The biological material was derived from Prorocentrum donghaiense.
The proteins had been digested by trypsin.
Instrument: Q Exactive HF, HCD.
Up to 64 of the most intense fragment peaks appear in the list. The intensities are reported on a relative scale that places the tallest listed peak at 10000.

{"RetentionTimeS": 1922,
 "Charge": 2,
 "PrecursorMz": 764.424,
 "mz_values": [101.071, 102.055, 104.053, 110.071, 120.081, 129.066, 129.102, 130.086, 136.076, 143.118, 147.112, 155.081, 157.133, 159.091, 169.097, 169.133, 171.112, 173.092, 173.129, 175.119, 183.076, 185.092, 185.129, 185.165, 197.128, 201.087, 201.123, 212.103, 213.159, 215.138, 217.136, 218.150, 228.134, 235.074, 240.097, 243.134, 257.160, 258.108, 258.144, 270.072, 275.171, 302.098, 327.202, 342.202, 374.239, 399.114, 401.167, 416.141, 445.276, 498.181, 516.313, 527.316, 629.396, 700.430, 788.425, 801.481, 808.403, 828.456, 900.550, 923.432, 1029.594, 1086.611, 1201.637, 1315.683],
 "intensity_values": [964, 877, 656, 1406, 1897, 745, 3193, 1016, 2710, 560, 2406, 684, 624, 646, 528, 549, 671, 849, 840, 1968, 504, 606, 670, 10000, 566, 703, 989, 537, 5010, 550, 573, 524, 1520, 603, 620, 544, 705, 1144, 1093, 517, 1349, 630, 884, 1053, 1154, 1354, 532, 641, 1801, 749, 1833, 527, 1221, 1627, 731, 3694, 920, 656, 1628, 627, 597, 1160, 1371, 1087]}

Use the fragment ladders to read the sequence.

The neutral mass is 1526.833 Da for the 2+ precursor at m/z 764.424.

y-ion ladder, read starting at the C-terminus, from H2O plus a proton (19.018):
y1 147.112: +128.094 = K
y2 275.171: +128.059 = Q
y3 374.239: +99.068 = V
y4 445.276: +71.037 = A
y5 516.313: +71.037 = A
y6 629.396: +113.083 = L/I
y7 700.430: +71.034 = A
y8 801.481: +101.051 = T
y9 900.550: +99.069 = V
y10 1029.594: +129.044 = E
y11 1086.611: +57.017 = G
y12 1201.637: +115.026 = D
y13 1315.683: +114.046 = N
Subtract the last y ion from the whole peptide (MH+): 212.16 = a mass that would fit L/I + V

b series from the N-terminal end, starting value H+ (1.007):
b2 213.159: +212.152 = a mass that would fit L/I + V
b3 327.202: +114.043 = N

What the steps support is <gap 212.152>NDGEVTALAAVQK; they leave the rest open. Mass does not tell L from I, so L stands for either.

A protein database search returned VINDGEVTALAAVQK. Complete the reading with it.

212.152 = VI (calculated 212.152)
Calculated mass 1526.830 Da; observed 1526.833 Da.

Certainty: firm, 99%
Peak labels:
  147.112 y1 +K
  275.171 y2 +Q
  374.239 y3 +V
  445.276 y4 +A
  516.313 y5 +A
  629.396 y6 +L
  700.430 y7 +A
  801.481 y8 +T
  900.550 y9 +V
  1029.594 y10 +E
  1086.611 y11 +G
  1201.637 y12 +D
  1315.683 y13 +N
  213.159 b2 +VI
  327.202 b3 +N
  129.102 y1-H2O
  130.086 y1-NH3
  257.160 y2-H2O
  258.144 y2-NH3
  185.165 a2
  143.118 internal-AV-CO
  155.081 internal-TA-H2O
  157.133 internal-AL-CO
  171.112 internal-AV
  173.092 internal-TA
  173.129 internal-VT-CO
  185.129 internal-AL
  201.123 internal-VT
  228.134 internal-IN
  302.098 internal-DGE
  401.167 internal-DGEV
  416.141 internal-NDGE
  101.071 immonium Q
  102.055 immonium E